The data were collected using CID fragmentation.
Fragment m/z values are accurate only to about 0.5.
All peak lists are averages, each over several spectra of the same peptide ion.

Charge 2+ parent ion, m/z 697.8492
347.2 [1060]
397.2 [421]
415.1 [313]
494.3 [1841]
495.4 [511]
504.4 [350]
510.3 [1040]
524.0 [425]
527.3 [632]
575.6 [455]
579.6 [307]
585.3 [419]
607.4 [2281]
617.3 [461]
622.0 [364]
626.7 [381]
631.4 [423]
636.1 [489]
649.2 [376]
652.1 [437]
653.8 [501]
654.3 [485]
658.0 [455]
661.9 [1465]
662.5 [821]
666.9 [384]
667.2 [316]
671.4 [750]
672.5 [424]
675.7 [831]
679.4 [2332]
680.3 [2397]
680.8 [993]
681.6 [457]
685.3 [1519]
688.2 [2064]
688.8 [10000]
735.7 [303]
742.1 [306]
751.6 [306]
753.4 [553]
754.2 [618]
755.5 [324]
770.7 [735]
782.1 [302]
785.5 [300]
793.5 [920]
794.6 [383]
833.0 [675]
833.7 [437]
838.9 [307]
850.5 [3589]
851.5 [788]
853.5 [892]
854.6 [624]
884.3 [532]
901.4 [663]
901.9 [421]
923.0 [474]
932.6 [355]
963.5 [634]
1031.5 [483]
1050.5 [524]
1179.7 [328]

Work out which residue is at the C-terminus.
It is arginine (R).

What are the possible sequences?
  QSESLGSVLFGDR - 99%

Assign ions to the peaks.
y3 at 347.2 | y4 at 494.3 | y5 at 607.4 | y7 at 793.5 | y8 at 850.5 | y9 at 963.5 | y11 at 1179.7 | b4-17 at 415.1 | b5-18 at 527.3 | b6-17 at 585.3 | b7-18 at 671.4 | b10-17 at 1031.5 | parent-18^2 at 688.8 | y4 M+1 at 495.4 | b7-18 M+1 at 672.5 | y7 M+1 at 794.6 | y8 M+1 at 851.5